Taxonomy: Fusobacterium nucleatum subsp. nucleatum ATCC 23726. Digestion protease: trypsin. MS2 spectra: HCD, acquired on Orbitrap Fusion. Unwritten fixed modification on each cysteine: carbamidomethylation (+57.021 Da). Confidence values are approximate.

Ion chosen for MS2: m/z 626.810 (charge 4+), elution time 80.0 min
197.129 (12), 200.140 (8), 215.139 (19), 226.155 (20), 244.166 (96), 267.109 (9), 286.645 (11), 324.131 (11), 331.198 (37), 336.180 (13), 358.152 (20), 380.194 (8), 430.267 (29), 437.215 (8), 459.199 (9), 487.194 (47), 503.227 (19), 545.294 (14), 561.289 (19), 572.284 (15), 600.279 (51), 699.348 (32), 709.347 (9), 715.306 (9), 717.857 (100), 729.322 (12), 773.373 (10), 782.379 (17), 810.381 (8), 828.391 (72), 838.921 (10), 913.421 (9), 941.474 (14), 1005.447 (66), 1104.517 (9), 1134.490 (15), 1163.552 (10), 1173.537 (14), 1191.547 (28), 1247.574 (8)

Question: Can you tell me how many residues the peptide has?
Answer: Residue count: 21.

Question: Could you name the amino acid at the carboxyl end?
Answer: Lysine, symbol K.

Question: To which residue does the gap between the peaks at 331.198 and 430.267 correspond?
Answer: Delta = 99.069; match: valine (V) (residue mass 99.068).

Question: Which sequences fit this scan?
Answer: YGHEIVEIEPERVNYMDVSPK
Est. probability: 0.99
Close rivals: nothing close

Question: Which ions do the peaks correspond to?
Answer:
244.166 → y2
331.198 → y3
430.267 → y4
545.294 → y5
717.857 → y12++
782.379 → y13++
838.921 → y14++
358.152 → b3
487.194 → b4
600.279 → b5
699.348 → b6
828.391 → b7
941.474 → b8
226.155 → y2-H2O
709.347 → y12-NH3++
773.373 → y13-H2O++
810.381 → b7-H2O
459.199 → a4
572.284 → a5
267.109 → HE internal
324.131 → GHE internal
380.194 → HEI internal
437.215 → GHEI internal

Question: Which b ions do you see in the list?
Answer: b3, b4, b5, b6, b7 and b8.

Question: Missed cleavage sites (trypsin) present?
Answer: 1, on the C-terminal side of R12.